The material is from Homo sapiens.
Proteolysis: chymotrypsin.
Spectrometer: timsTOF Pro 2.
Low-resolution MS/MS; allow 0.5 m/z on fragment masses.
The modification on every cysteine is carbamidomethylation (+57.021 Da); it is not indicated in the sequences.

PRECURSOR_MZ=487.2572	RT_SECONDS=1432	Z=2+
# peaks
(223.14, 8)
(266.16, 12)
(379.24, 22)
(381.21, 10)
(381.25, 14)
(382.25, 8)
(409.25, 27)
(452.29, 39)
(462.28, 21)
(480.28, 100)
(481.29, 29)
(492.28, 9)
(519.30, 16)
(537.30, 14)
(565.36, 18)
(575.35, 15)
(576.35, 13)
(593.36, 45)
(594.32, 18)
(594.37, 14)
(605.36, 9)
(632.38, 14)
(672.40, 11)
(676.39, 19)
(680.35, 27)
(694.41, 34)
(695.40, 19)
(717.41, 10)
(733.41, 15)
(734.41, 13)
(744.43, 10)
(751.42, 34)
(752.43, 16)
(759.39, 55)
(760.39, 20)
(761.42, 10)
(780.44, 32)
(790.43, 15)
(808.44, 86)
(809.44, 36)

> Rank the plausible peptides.
#1 TLGHAITGGF [secure]

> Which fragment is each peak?
223.14 y2
381.21 y4
409.25 b4
462.28 b5-18
480.28 b5
481.29 b5 isotope
565.36 y6
575.35 b6-18
593.36 b6
594.32 b6 isotope
676.39 b7-18
694.41 b7
695.40 b7 isotope
733.41 b8-18
751.42 b8
752.43 b8 isotope
759.39 y8
760.39 y8 isotope
790.43 b9-18
808.44 b9
809.44 b9 isotope

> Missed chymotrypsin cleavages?
1 altogether: after L2.

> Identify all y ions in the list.
y2, y4, y6 and y8.